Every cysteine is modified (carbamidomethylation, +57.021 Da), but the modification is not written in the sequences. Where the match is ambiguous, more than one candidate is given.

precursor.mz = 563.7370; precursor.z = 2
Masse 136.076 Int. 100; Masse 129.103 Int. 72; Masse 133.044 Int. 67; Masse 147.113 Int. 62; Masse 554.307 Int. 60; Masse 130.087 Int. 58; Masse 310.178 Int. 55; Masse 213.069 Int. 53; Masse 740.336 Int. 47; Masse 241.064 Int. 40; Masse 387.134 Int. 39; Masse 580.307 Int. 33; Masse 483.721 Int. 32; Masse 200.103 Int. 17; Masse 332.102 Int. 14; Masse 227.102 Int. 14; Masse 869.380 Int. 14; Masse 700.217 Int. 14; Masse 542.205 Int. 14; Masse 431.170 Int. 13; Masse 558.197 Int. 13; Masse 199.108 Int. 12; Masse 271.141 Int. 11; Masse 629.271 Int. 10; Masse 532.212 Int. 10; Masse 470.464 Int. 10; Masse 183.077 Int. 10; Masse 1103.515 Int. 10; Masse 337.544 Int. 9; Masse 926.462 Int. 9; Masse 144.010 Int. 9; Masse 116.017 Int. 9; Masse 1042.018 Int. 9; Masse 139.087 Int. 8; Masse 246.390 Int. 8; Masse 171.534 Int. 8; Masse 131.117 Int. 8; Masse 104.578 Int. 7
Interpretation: CPECGNVYK
Match probability: 99%
Chemical formula: C46H71N13O16S2; Precursor error: +1.0 ppm; Backbone bonds with an ion: 6 of 8; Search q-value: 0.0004; From protein: Cytochrome c oxidase subunit 4, mitochondrial (cox-4, P06809); Location: 142-150; Taxon: Neurospora crassa; Observed mass: 1125.459 Da; Residues the ladder does not order: G5-V7
Ions assigned: {"y1 +K": 147.113, "y2 +Y": 310.178, "y5 +GNV": 580.307, "y6 +C": 740.336, "y7 +E": 869.380, "y8²⁺ +P": 483.721, "b3 +CPE": 387.134, "y1-H2O": 129.103, "y1-NH3": 130.087, "b6-H2O": 700.217, "a1": 133.044, "PE-CO internal": 199.108, "PE internal": 227.102, "GNV internal": 271.141, "CGN internal": 332.102, "CGNV internal": 431.170, "PECGN internal": 558.197, "imm(Y)": 136.076}

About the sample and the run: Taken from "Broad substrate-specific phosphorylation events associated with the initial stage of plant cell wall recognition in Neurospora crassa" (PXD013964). The sample material stems from Neurospora crassa. Sample conditions: strain: FGSC 2489; genotype: wild type; medium: Vogel's salts, pre-grown on 2% sucrose; treatment: cellobiose; dose: 0.5%; time: 2 minute. Protease for the digest: trypsin. The instrument used was Q Exactive.